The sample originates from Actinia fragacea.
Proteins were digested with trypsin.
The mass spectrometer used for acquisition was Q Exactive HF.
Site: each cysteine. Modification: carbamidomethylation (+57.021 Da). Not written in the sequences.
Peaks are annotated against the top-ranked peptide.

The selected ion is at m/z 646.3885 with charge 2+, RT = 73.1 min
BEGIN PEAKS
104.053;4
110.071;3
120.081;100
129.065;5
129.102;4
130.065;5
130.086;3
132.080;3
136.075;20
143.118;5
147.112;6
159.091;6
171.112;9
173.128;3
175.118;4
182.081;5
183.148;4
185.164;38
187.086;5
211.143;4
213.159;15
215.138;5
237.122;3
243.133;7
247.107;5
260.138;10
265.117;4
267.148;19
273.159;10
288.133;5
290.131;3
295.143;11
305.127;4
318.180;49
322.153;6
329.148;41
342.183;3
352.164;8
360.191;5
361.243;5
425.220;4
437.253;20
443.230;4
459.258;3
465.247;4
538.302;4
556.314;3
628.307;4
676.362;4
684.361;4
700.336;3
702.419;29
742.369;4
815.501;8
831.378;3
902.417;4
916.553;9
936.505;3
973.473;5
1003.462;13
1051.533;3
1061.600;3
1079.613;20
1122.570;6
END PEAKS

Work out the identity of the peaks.
- y1 +K, 147.11
- y3 +TI, 361.24
- y6 +PML, 702.42
- y7 +L, 815.50
- y8 +T, 916.55
- y9 +Y, 1079.61
- b2 +VI, 213.16
- y1-H2O, 129.10
- y1-NH3, 130.09
- y9-H2O, 1061.60
- b4-H2O, 459.26
- a2, 185.16
- int. LPM, 342.18
- int. TLPM, 443.23
- int. PMLTI, 556.31
- M immonium, 104.05
- Y immonium, 136.08

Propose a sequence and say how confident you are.
VIYTLPMLTIK, probability 99%

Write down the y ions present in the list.
y1, y3, y6, y7, y8 and y9.

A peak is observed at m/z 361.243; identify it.
At m/z 361.243: y3, corresponding to the last 3 residues (TIK), charge 1+.